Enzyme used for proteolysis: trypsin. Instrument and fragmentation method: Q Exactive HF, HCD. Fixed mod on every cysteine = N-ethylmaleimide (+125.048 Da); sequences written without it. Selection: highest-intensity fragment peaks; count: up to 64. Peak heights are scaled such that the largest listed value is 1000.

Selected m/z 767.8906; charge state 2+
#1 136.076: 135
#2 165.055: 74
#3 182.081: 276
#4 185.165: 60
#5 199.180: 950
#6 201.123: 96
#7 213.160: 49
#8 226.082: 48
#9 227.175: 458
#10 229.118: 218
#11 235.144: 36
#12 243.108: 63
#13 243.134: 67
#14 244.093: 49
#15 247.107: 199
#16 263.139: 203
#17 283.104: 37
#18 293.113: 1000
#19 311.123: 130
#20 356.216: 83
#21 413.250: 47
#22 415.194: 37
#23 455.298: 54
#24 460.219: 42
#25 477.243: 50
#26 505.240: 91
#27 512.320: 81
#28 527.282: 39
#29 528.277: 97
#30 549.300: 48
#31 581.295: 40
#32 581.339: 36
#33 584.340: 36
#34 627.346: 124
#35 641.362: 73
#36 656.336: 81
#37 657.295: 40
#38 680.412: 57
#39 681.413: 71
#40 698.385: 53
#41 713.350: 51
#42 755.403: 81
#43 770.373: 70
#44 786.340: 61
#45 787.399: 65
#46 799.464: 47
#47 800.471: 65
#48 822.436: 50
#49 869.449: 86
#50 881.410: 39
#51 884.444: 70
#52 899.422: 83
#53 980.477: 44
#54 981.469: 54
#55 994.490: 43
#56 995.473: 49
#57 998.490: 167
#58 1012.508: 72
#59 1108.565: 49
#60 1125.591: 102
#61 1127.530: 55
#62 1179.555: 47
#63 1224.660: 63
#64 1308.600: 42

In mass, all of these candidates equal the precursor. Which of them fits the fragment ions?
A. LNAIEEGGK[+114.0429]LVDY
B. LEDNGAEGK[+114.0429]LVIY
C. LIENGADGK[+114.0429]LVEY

Option C, LIENGADGK[+114.0429]LVEY.

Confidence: almost certain, 99%
Peak annotations: {"y1 +Y": 182.081, "y2 +E": 311.123, "y6": 822.436, "y10": 1179.555, "y11 +E": 1308.600, "b2 +LI": 227.175, "b3 +E": 356.216, "b5 +NG": 527.282, "b7 +AD": 713.350, "b8 +G": 770.373, "b9 +K[+114.0429]": 1012.508, "b10 +L": 1125.591, "b11 +V": 1224.660, "y2-H2O": 293.113, "b6-NH3": 581.295, "b9-H2O": 994.490, "b9-NH3": 995.473, "b10-NH3": 1108.565, "a2": 199.180, "int(LV-CO)": 185.165, "int(VE-CO)": 201.123, "int(LV)": 213.160, "int(EN-H2O)": 226.082, "int(VE)": 229.118, "int(NGA)": 243.108, "int(IE)": 243.134, "int(EN)": 244.093, "int(GK[+114.0429]L)": 413.250, "int(DGK[+114.0429])": 415.194, "int(K[+114.0429]LV)": 455.298, "int(GK[+114.0429]LV)": 512.320, "int(DGK[+114.0429]L)": 528.277, "int(K[+114.0429]LVE)": 584.340, "imm(Y)": 136.076}